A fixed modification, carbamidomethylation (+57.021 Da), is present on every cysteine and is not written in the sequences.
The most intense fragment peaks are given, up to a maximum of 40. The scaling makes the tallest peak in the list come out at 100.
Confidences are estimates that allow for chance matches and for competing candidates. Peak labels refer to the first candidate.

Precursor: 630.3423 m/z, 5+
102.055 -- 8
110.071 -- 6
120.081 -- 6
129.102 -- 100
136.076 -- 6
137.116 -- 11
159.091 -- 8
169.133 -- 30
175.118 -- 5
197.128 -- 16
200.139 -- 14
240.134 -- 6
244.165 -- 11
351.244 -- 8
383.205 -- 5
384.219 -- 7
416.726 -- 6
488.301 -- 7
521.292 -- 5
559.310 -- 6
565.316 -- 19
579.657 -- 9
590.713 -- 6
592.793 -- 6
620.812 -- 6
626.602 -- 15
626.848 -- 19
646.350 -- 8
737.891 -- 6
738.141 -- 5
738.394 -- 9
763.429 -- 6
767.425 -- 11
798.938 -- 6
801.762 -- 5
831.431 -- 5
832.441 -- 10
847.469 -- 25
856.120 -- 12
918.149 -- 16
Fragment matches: 175.118 = y1 +R | 646.350 = y5 | 763.429 = y13++ | 798.938 = y14++ +A | 847.469 = y15++ +P | 565.316 = y15+++ | 801.762 = y23+++ | 856.120 = y24+++ +Y | 918.149 = y25+++ +W | 200.139 = b2 +AK | 240.134 = int. PAA | 383.205 = int. PVW | 102.055 = imm. E | 110.071 = imm. H | 136.076 = imm. Y | 159.091 = imm. W
Match: AKPVWYAGRDPAAAPATGNKKTHLTELQR (probable, 90%)
PTMs: none
Chemical formula: C140H223N43O40
Calculated monoisotopic mass: 3146.6737 Da
Precursor mass error: +0.4 ppm
Observed mass: 3146.675 Da

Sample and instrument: In terms of species, the sample is from Homo sapiens. Protein cleavage by trypsin. Fragmentation: HCD.